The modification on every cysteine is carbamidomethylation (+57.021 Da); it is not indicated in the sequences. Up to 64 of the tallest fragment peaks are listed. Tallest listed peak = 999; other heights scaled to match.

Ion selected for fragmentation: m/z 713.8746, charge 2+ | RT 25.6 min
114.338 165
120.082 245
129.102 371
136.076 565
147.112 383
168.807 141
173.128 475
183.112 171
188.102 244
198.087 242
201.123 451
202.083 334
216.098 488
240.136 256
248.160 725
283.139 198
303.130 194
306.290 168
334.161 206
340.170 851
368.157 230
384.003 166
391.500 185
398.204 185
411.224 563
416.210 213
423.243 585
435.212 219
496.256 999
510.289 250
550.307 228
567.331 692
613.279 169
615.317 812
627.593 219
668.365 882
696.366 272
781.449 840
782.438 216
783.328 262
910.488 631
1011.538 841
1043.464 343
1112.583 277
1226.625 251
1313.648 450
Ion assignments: y1 +K at 147.112, y2 +T at 248.160, y3 +Y at 411.224, y4 +V at 510.289, y6 +GT at 668.365, y7 +I at 781.449, y8 +E at 910.488, y9 +T at 1011.538, y10 +T at 1112.583, y11 +N at 1226.625, y12 +S at 1313.648, b2 +IS at 201.123, b4 +NT at 416.210, y1-H2O at 129.102, b2-H2O at 183.112, b4-H2O at 398.204, a2 at 173.128, int. NT-CO at 188.102, int. NT-H2O at 198.087, int. SN at 202.083, int. NT at 216.098, int. SNT at 303.130, imm Y at 136.076
Sequence: ISNTTEIGTVYTK (prob. 0.99)
Intensity explained: 56%
Cleavages seen: 11 of 12
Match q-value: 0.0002
Measured neutral mass: 1425.735 Da

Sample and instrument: The protease used was trypsin. The measurements used Q Exactive HF as the mass spectrometer and HCD for fragmentation.